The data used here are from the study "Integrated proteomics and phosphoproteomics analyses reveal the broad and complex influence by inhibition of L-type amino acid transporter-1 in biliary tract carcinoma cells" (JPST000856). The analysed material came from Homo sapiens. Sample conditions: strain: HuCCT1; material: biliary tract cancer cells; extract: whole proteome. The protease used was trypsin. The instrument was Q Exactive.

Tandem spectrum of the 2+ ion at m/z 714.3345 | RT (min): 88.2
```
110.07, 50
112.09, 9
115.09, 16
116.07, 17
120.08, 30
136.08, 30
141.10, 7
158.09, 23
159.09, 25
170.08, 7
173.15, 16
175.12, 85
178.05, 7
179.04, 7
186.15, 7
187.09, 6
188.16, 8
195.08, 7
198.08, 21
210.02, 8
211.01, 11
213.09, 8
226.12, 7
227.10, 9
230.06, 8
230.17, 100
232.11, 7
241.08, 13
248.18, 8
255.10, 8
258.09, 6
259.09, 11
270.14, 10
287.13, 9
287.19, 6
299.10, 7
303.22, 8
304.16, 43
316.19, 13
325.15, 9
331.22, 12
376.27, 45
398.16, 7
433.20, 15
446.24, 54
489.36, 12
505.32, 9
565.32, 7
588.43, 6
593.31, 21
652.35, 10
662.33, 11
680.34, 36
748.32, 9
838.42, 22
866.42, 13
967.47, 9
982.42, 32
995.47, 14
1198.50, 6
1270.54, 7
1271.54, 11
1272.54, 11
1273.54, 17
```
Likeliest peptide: (+229.16)-TDFSWEEER (prob. 99%)
PTMs: a TMT 6/10/11-plex tag on the N-terminus; Monoisotopic mass: 1426.6568 Da; Intensity explained: 57%; Observed mass: 1426.654 Da; Order not shown by the fragments: none
Annotated peaks:
ion	m/z
immonium R-NH3	112.09
immonium F	120.08
y1-NH3+	158.09
immonium W	159.09
y1+	175.12
cleaved tag	230.17
internal-EE-H2O	241.08
internal-EE	259.09
y2-NH3+	287.13
a1+	303.22
y2+	304.16
b1+	331.22
y3+	433.20
b2+	446.24
a3+	565.32
b3+	593.31
a4+	652.35
b4-H2O+	662.33
b4+	680.34
y5+	748.32
a5+	838.42
b5+	866.42
a6+	967.47
y7+	982.42
b6+	995.47